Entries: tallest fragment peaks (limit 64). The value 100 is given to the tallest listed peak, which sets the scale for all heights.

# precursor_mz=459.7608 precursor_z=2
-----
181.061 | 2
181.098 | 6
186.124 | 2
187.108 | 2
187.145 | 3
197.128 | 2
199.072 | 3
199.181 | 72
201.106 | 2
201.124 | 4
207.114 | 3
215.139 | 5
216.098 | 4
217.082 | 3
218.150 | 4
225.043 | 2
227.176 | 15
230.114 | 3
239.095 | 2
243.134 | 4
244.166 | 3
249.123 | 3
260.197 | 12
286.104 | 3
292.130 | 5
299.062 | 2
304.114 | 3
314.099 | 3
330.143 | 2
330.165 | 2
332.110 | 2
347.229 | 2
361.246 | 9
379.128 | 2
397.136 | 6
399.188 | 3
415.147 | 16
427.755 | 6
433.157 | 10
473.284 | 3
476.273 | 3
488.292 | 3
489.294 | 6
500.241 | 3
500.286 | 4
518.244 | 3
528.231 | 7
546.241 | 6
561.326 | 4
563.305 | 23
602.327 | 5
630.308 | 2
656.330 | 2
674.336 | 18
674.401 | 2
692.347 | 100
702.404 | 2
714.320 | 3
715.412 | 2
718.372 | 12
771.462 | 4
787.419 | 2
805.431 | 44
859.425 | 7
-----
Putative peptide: LLESDTIK
Assignment confidence: confident, 99%
Alternative assignments: -
Modified residues: none | Molecular formula: C40H71N9O15 | Explained intensity: 67% | Cleavages seen: 6 of 7 | From protein: Ubiquitin carboxyl-terminal hydrolase 2 (UBP2, Q01476) | Organism: Saccharomyces cerevisiae | Observed mass: 917.507 Da
Peak labels: y2 +IK (260.197) | y3 +T (361.246) | y4 +D (476.273) | y5 +S (563.305) | y6 +E (692.347) | y7 +L (805.431) | b2 +LL (227.176) | y6-18 (674.336) | y7-18 (787.419) | a2 (199.181) | internal TI-28 (187.145) | internal TI-18 (197.128) | internal ES-18 (199.072) | internal TI (215.139) | internal ES (217.082) | internal LE (243.134) | internal SDT-18 (286.104) | internal SDT (304.114) | internal ESD-18 (314.099) | internal LES (330.165) | internal ESD (332.110) | internal ESDT (433.157)

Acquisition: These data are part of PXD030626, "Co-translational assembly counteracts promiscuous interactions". The analysed material came from Saccharomyces cerevisiae. Recorded for this sample: material: affinity pull-down eluate. Cleavage enzyme: trypsin. Analysis was carried out on Orbitrap Fusion Lumos. Fragment peaks have been charge-reduced to 1+ wherever their charge could be determined.